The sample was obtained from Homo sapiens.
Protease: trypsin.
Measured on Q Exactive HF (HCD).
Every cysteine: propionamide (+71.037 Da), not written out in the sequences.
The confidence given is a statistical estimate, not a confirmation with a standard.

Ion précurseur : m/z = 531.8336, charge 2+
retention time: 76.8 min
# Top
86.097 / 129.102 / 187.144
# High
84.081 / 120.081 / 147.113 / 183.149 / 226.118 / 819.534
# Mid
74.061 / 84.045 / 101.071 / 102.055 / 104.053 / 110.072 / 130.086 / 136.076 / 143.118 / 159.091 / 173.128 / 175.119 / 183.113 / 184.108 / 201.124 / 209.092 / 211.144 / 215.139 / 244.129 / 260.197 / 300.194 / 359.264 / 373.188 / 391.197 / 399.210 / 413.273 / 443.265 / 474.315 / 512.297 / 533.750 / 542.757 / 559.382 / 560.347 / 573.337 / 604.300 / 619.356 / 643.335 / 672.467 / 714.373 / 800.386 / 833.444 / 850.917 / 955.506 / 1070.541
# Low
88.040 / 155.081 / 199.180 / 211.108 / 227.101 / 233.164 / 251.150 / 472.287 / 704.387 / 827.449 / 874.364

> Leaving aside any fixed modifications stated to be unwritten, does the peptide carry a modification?
Negative.

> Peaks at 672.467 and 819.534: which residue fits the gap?
The gap amounts to 147.067; the matching residue is phenylalanine (F) at residue mass 147.068.

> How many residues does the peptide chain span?
9 residues in total.

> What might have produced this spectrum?
DKFISLVLK 0.99

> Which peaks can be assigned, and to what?
147.113 y1, 260.197 y2, 359.264 y3, 559.382 y5, 672.467 y6, 819.534 y7, 474.315 y8++, 244.129 b2, 391.197 b3, 129.102 y1-H2O, 130.086 y1-NH3, 226.118 b2-H2O, 227.101 b2-NH3, 373.188 b3-H2O, 88.040 a1, 300.194 SLV internal, 413.273 ISLV internal, 84.081 immonium K-NH3, 86.097 immonium L/I, 120.081 immonium F

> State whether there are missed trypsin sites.
missed=1; after K2.

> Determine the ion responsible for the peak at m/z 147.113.
It is y1 at m/z 147.113: the last residue (K), charge 1+.